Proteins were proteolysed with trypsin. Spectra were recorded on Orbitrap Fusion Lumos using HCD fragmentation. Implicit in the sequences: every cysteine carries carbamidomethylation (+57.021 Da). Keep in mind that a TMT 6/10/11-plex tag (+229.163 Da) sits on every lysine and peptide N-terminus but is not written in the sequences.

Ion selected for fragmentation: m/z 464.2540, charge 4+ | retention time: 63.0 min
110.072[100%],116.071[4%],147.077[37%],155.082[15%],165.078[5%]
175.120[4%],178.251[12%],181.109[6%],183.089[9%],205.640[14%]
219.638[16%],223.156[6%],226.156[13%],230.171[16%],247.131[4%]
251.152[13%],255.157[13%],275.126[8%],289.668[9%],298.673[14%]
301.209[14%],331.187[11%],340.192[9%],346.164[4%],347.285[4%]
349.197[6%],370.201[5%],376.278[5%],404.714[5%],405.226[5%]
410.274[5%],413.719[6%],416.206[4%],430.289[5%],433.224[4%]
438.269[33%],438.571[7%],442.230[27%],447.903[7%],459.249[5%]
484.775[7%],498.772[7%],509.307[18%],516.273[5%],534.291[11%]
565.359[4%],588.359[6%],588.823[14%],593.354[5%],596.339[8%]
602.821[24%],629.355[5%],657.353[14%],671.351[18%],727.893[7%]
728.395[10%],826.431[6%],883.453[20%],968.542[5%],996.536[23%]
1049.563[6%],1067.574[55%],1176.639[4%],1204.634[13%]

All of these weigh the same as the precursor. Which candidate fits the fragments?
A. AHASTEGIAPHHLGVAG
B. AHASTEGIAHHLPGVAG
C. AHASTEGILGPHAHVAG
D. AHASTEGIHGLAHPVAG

The answer is B.

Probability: 0.99
Identified fragments:
110.072 → immonium H
147.077 → y2
155.082 → PG internal
219.638 → b2²⁺
223.156 → HL-CO internal
230.171 → intact tag
247.131 → HH-CO internal
251.152 → HL internal
255.157 → b3²⁺
275.126 → HH internal
289.668 → b4-H2O²⁺
298.673 → b4²⁺
301.209 → b1
340.192 → b5-H2O²⁺
346.164 → AHH internal
349.197 → b5²⁺
404.714 → b6-H2O²⁺
405.226 → HLPG internal
410.274 → a2
413.719 → b6²⁺
433.224 → b7-H2O²⁺
438.269 → b2
442.230 → b7²⁺
447.903 → b11³⁺
459.249 → IAHH internal
498.772 → b8²⁺
509.307 → b3
534.291 → b9²⁺
596.339 → b4
602.821 → b10²⁺
671.351 → b11²⁺
727.893 → b12²⁺
728.395 → b12²⁺ 13C
826.431 → b6
883.453 → b7
968.542 → a8
996.536 → b8
1049.563 → b9-H2O
1067.574 → b9
1176.639 → a10
1204.634 → b10